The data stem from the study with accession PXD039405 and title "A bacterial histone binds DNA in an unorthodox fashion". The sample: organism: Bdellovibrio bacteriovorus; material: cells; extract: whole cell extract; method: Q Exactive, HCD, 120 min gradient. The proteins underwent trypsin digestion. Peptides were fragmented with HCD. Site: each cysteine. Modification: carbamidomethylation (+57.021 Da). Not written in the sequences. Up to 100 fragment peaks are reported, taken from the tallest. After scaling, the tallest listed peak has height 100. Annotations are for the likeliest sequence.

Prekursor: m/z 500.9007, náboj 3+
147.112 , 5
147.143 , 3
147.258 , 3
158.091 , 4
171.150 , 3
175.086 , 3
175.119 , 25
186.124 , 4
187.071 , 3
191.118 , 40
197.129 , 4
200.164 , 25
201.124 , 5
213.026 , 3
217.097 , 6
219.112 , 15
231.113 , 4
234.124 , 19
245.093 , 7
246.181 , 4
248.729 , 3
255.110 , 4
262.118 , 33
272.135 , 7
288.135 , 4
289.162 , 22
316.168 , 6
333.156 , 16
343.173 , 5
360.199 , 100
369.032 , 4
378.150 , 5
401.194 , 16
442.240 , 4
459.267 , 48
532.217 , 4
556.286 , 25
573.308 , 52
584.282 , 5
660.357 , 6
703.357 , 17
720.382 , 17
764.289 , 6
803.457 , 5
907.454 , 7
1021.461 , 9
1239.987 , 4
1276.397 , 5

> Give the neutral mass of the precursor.
Using (m/z − 1.00728) × 3, the mass is 1499.680 Da.

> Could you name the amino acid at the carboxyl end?
Arginine (R).

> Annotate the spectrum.
175.119 = y1 +R, 289.162 = y2 +N, 360.199 = y3 +A, 459.267 = y4 +V, 573.308 = y5 +N, 720.382 = y6 +F, 1021.461 = y9 +DGE, 219.112 = b2 +AF, 333.156 = b3 +N, 158.091 = y1-17, 272.135 = y2-17, 343.173 = y3-17, 442.240 = y4-17, 556.286 = y5-17, 703.357 = y6-17, 764.289 = b7-17, 191.118 = a2, 187.071 = int GE, 234.124 = int FN-28, 262.118 = int FN

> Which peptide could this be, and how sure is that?
AFNFDGEFNVANR (confidence 0.99)

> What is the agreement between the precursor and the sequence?
The deviation from the calculated m/z of 500.9004 is +0.6 ppm.

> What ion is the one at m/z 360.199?
m/z: 360.199 | Ion: y3 | Description: the last 3 residues (ANR), charge 1+

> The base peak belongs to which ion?
At m/z 360.199 the ion is y3, which denotes the last 3 residues (ANR), charge 1+.

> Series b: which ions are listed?
b2 and b3.